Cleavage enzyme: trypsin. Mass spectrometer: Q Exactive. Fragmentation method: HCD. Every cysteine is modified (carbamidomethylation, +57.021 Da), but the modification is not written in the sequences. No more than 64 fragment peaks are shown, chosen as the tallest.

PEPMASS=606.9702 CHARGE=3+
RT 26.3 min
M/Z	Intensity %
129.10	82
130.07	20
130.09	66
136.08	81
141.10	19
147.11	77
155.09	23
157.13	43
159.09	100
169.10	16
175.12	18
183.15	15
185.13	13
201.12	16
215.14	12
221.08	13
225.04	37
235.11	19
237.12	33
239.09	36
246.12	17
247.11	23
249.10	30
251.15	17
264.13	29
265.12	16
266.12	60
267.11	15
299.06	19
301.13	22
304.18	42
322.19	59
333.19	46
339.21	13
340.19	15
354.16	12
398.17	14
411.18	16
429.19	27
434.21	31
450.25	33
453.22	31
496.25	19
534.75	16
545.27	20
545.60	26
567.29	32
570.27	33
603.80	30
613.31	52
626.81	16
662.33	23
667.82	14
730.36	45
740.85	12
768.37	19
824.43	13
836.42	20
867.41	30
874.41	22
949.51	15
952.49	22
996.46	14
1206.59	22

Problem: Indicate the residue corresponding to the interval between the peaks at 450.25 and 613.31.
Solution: gap=163.06; residue=tyrosine (Y); residue mass=163.06

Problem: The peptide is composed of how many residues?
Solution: 14 residues in total.

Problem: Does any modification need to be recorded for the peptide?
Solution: Negative.

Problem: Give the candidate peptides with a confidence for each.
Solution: ALHQYPLEHYAYWK
Probability correct: 99%
Competing matches: none close

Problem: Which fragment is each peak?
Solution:
m/z 147.11: y(1)
m/z 333.19: y(2)
m/z 496.25: y(3)
m/z 567.29: y(4)
m/z 730.36: y(5)
m/z 867.41: y(6)
m/z 434.21: y(6)++
m/z 996.46: y(7)
m/z 1206.59: y(9)
m/z 603.80: y(9)++
m/z 545.60: y(12)+++
m/z 185.13: b(2)
m/z 322.19: b(3)
m/z 450.25: b(4)
m/z 613.31: b(5)
m/z 952.49: b(8)
m/z 545.27: b(9)++
m/z 626.81: b(10)++
m/z 662.33: b(11)++
m/z 129.10: y(1)-H2O
m/z 130.09: y(1)-NH3
m/z 740.85: y(11)-NH3++
m/z 304.18: b(3)-H2O
m/z 157.13: a(2)
m/z 235.11: internal YA
m/z 249.10: internal EH-H2O
m/z 251.15: internal LH
m/z 266.12: internal HQ
m/z 267.11: internal EH
m/z 301.13: internal HY
m/z 340.19: internal PLE
m/z 398.17: internal YAY
m/z 429.19: internal HQY
m/z 136.08: immonium Y
m/z 159.09: immonium W